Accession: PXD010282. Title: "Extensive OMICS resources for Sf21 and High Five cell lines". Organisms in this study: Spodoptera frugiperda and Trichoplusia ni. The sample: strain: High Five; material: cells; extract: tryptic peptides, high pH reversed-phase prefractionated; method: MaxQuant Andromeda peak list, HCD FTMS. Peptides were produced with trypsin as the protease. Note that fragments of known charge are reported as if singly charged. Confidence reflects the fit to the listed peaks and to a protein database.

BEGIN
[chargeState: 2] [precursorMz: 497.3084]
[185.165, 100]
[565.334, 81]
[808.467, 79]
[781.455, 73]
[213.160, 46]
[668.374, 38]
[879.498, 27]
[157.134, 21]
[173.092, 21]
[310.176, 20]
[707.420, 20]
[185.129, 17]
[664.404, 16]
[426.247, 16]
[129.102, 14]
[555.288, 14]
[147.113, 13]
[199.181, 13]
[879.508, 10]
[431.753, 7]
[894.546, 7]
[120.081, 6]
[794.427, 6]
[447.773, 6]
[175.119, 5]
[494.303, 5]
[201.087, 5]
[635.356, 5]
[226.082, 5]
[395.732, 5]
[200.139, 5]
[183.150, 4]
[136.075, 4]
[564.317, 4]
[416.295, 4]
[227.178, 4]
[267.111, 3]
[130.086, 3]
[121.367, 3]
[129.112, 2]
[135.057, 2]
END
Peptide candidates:
  VLILEHAAK 50%
  VLLLEHAAK 50%
Ion assignments, assuming the first: y1-H2O at 129.102, y1-NH3 at 130.086, y1 at 147.113, a2 at 185.165, LI-CO internal at 199.181, y2-H2O at 200.139, b2 at 213.160, LI internal at 227.178, EH internal at 267.111, y4 at 426.247, y8²⁺ at 447.773, y5 at 555.288, y6 at 668.374, y7 at 781.455, y8 at 894.546